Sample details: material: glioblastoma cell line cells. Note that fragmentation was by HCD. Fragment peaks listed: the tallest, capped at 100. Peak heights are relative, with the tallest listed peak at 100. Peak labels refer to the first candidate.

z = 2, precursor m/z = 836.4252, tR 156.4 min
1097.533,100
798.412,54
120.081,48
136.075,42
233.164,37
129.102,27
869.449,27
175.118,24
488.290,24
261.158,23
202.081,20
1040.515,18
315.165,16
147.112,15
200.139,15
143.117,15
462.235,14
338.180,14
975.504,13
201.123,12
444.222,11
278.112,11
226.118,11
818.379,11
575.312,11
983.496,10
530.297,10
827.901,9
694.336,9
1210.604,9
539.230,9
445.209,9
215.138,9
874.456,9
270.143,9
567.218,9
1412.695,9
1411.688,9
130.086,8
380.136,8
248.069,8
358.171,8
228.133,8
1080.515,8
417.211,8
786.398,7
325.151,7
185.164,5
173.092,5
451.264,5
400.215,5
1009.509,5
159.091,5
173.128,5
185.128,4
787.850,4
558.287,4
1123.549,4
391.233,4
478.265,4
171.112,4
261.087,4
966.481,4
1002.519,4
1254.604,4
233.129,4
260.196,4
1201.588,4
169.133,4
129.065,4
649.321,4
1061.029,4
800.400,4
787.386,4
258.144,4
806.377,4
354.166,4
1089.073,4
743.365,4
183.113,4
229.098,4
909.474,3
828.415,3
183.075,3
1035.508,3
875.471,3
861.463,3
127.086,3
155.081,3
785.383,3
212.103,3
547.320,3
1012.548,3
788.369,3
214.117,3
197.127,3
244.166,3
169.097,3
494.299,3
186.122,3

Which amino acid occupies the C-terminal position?
Arginine (R)

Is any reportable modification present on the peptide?
No modification to report.

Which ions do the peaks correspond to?
  175.118 y1 +R
  338.180 y2 +Y
  451.264 y3 +I
  798.412 y6 +PSY
  869.449 y7 +A
  983.496 y8 +N
  1040.515 y9 +G
  1097.533 y10 +G
  1210.604 y11 +I
  1411.688 y13 +SN
  261.158 b2 +FI
  462.235 b4 +SN
  575.312 b5 +I
  1080.515 y10-NH3
  444.222 b4-H2O
  445.209 b4-NH3
  558.287 b5-NH3
  785.383 b8-H2O
  233.164 a2
  547.320 a5
  827.901 precursor-NH3++
  143.117 int. IG-CO
  169.097 int. AP
  171.112 int. IG
  173.128 int. IS-CO
  183.113 int. IS-H2O
  200.139 int. NI-CO
  201.123 int. IS
  202.081 int. SN
  228.133 int. NI
  315.165 int. ISN
  120.081 imm(F)
  136.075 imm(Y)
  1412.695 y13 isotope

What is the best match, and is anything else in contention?
FISNIGGNAPSYIYR
Certainty: 99%